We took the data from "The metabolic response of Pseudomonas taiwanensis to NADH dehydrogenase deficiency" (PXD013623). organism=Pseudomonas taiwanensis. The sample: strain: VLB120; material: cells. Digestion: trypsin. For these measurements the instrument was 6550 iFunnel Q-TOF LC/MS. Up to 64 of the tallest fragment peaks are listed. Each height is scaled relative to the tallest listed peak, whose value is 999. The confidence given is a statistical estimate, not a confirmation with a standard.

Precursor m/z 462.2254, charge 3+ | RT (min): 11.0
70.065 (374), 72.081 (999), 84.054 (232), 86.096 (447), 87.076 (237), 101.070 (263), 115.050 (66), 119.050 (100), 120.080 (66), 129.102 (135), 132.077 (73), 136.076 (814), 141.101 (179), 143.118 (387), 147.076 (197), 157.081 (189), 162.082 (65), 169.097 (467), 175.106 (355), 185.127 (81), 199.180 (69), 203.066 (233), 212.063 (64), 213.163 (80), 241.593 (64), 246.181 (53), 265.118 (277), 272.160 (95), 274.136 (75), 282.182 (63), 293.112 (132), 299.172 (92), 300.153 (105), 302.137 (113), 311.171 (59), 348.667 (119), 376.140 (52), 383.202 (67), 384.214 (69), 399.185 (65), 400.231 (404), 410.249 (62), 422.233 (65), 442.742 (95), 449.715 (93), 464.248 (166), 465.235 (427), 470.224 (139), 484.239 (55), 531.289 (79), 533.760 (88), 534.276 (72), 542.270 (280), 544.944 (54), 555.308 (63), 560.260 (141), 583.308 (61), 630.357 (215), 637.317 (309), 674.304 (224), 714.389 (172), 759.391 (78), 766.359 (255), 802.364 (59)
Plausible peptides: {"SDVPALQNC(cam)PQR": "99%"}
Formula: C56H93N19O20S
Monoisotopic mass: 1383.6565 Da
Mass error: -1.5 ppm
Share of listed intensity explained: 37%
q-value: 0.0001
Neutral mass: 1383.654 Da
Annotated peaks: immonium P 70.065, immonium V 72.081, immonium L/I 86.096, immonium Q 101.070, b2 203.066, a3 274.136, int. PAL 282.182, b3 302.137, y3-NH3 383.202, b4 399.185, y3 400.231, y7-NH3 2+ 449.715, b5 470.224, y9-NH3 2+ 533.760, y9 2+ 542.270, y4 560.260, b6 583.308, y5 674.304, y6 802.364